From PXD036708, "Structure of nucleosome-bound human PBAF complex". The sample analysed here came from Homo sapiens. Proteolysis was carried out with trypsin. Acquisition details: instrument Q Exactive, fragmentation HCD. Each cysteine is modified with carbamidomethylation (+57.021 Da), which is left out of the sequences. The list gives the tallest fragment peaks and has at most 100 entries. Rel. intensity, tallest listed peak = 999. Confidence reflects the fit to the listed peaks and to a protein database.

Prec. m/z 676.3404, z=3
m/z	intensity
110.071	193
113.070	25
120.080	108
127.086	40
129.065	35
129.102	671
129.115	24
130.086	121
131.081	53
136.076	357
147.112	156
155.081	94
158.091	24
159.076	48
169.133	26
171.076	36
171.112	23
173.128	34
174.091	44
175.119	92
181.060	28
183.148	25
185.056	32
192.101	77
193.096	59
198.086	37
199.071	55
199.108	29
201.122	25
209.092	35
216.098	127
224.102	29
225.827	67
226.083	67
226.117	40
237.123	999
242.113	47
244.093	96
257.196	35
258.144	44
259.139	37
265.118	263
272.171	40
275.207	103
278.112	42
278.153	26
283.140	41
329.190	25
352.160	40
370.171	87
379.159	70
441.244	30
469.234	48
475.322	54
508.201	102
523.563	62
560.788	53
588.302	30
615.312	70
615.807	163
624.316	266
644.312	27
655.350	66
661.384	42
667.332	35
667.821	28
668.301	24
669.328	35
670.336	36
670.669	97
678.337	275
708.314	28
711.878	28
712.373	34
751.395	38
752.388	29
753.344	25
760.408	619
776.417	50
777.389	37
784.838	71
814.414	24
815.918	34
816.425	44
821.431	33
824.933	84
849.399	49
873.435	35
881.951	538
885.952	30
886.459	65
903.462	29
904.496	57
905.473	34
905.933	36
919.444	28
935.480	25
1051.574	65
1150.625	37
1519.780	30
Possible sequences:
1. TYNEPGSQVFKDAN(+0.98)SIKK [0.98]
Modifications: deamidation on N14
Formula: C89H139N23O31
Share of listed intensity explained: 64%
Backbone bonds with an ion: 12 of 17
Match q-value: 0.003
Protein match: Protein polybromo-1 (PBRM1, Q86U86)
Order not shown by the fragments: T1-Y2, G6-Q8, A13-N14, S15-I16
Ions assigned:
ion	m/z
F immonium	120.080
int(PG-CO)	127.086
y1-H2O	129.102
y1-NH3	130.086
Y immonium	136.076
y1	147.112
int(PG)	155.081
int(SI-CO)	173.128
int(SQ-H2O)	198.086
int(SI)	201.122
int(SQ)	216.098
int(PGS-H2O)	224.102
int(NE-H2O)	226.083
a2	237.123
int(PGS)	242.113
int(NE)	244.093
y2-H2O	257.196
b2	265.118
y2	275.207
int(YN)	278.112
int(PGSQ)	370.171
b3	379.159
y4	475.322
b4	508.201
y16+++	588.302
y6	661.384
p-H2O+++	670.336
p-NH3+++	670.669
y13++	711.878
y14-H2O++	751.395
y14++	760.408
y7	776.417
y15-H2O++	815.918
y15-NH3++	816.425
y15++	824.933
y16-NH3++	873.435
y16++	881.951
y8	904.496
y9	1051.574
y10	1150.625